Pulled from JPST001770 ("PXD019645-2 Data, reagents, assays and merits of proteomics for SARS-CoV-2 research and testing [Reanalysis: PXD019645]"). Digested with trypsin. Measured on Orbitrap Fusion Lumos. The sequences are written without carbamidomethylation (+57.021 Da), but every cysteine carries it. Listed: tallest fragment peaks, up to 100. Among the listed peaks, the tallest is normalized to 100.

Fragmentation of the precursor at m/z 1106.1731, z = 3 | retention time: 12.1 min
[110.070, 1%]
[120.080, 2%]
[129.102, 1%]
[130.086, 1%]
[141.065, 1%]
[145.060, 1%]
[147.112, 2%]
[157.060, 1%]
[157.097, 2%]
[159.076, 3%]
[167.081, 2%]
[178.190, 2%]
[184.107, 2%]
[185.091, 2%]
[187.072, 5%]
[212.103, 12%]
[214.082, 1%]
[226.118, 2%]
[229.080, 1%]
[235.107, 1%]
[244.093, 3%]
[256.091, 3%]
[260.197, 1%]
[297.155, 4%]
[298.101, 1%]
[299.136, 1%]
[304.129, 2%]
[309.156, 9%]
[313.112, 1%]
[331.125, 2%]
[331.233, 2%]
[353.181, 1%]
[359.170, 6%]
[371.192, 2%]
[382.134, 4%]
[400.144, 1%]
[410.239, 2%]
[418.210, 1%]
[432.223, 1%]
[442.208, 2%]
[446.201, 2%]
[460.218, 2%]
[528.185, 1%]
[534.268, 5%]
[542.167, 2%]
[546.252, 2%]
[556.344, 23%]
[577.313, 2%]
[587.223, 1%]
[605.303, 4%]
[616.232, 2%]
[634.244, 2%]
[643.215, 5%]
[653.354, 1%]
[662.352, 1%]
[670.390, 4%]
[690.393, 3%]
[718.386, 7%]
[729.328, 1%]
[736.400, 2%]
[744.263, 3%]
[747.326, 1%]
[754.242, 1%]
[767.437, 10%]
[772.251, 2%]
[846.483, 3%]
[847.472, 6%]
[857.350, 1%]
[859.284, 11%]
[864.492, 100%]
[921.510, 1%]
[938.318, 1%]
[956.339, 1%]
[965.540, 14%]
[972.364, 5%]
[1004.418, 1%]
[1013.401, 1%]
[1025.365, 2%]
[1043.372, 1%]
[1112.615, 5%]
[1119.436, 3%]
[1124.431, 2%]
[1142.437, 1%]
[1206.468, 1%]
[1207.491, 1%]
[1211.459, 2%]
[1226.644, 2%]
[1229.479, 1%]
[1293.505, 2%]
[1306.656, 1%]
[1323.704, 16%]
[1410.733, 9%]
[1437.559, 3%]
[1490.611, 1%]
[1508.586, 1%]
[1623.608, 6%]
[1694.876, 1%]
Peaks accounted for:
y1+ +K	147.112
y2+ +L	260.197
y3+ +A	331.233
y5+ +PQ	556.344
y6+ +N	670.390
y7+ +P	767.437
y8+ +P	864.492
y9+ +T	965.540
y10+ +F	1112.615
y11+ +N	1226.644
y12+ +P	1323.704
y12++	662.352
y13+ +S	1410.733
b2+ +GE	187.072
b3+ +G	244.093
b4+ +S	331.125
b14+	1508.586
b15+ +D	1623.608
y1-H2O+	129.102
y1-NH3+	130.086
y6-NH3+	653.354
y8-NH3+	847.472
y12-NH3+	1306.656
b4-H2O+	313.112
b5-H2O+	400.144
b7-H2O+	634.244
b8-H2O+	747.326
b14-H2O+	1490.611
a2+	159.076
int(GS)	145.060
int(PS-CO)	157.097
int(PS-H2O)	167.081
int(PN-CO)	184.107
int(PS)	185.091
int(PN)	212.103
int(PQ)	226.118
int(SF)	235.107
int(PQA)	297.155
int(SPN)	299.136
int(PPN)	309.156
int(PNF)	359.170
int(PSVS)	371.192
int(HED)	382.134
int(PQAL)	410.239
int(SPNF)	446.201
int(PNFT)	460.218
int(ETCH)	528.185
int(PPNPQ)	534.268
int(CHED)	542.167
int(PPNPQA)	605.303
immonium H	110.070
immonium F	120.080
Best hit: GEGSSSFLSETCHEDPSVSPNFTPPNPQALK [very high, 99%]
Modifications: only the fixed ones
Formula: C142H214N38O52S
Calculated mass: 3315.4990 Da
Mass error: -0.5 ppm
Explained intensity: 76%
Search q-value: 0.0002
Measured neutral mass: 3315.497 Da
Stretches of unproven order: G1-E2, S5-E14, P16-V18, P27-Q28